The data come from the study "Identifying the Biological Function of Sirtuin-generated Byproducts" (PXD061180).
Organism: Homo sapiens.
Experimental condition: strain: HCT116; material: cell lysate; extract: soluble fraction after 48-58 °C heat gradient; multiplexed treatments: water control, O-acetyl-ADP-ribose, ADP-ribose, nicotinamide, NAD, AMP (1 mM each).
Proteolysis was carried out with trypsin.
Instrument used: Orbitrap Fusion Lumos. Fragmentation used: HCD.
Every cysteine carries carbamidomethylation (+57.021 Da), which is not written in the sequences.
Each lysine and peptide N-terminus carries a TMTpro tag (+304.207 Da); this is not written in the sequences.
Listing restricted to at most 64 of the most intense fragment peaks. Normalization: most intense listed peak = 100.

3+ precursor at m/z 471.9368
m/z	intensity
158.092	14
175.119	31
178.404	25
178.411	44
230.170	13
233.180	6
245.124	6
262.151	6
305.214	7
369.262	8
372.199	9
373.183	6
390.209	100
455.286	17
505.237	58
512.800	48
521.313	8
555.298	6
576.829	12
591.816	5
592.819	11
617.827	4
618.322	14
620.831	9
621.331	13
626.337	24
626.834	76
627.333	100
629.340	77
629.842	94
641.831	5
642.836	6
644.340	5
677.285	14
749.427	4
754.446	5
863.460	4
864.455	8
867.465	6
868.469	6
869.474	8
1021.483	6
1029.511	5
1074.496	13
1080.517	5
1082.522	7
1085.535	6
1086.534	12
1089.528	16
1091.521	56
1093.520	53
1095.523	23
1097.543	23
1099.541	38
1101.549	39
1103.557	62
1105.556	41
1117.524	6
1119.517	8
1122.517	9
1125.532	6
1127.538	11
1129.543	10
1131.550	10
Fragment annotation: y1-NH3 (158.092) | y1 (175.119) | y2-NH3 (245.124) | y2 (262.151) | intact tag (305.214) | b1++ (369.262) | y3-H2O (372.199) | y3-NH3 (373.183) | y3 (390.209) | b3++ (455.286) | y4 (505.237) | b4++ (512.800) | b5++ (576.829) | y6 (677.285)
Proposed sequence: KGDDQSR (firm)
Chemical formula: C46[13C]14H102N14[15N]4O20
Precursor error: +1.2 ppm
Bond coverage: 5 of 6
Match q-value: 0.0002
Protein: T-complex protein 1 subunit gamma (CCT3, P49368)
Position in protein: 529-535
Protein's organism: Homo sapiens
Observed mass: 1412.789 Da
Stretches of unproven order: G2-D3